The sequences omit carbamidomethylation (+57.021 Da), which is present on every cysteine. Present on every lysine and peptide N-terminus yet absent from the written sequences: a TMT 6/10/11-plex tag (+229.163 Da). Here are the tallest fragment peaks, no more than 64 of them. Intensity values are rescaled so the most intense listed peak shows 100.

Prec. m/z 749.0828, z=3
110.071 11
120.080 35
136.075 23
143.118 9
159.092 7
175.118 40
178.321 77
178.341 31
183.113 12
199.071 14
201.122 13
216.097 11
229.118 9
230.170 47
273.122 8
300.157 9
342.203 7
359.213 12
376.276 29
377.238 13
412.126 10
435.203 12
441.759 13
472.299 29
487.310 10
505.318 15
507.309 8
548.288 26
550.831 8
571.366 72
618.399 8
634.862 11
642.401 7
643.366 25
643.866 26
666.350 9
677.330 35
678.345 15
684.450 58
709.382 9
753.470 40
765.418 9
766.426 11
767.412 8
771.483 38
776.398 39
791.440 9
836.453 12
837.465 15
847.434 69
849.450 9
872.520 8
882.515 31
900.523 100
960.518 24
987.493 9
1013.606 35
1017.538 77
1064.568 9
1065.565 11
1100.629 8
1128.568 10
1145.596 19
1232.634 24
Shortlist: {"ELVLSELSQGLAVELMER": 0.99}
Elemental formula: C95[13C]4H170N23[15N]O32S | Precursor error: +1.2 ppm | Share of listed intensity explained: 63% | Cleavages seen: 16 of 17 | Precursor neutral mass: 2244.227 Da
Fragment ions: {"900.523": "b6", "1017.538": "y9", "571.366": "b3", "847.434": "y7", "684.450": "b4", "230.170": "intact tag", "175.118": "y1", "753.470": "b5-H2O", "776.398": "y6", "771.483": "b5", "1013.606": "b7", "677.330": "y5", "882.515": "b6-H2O", "472.299": "b2", "548.288": "y4", "960.518": "y8", "1232.634": "y11", "1145.596": "y10", "201.122": "internal LS", "435.203": "y3", "359.213": "b1", "183.113": "internal LS-H2O", "216.097": "internal SQ", "1128.568": "y10-NH3", "229.118": "internal VE", "300.157": "internal AVE", "273.122": "internal SQG", "1100.629": "b8", "342.203": "internal VEL"}

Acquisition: Species sampled: Homo sapiens. Cleavage enzyme: trypsin. Acquisition details: instrument Orbitrap Fusion Lumos, fragmentation HCD.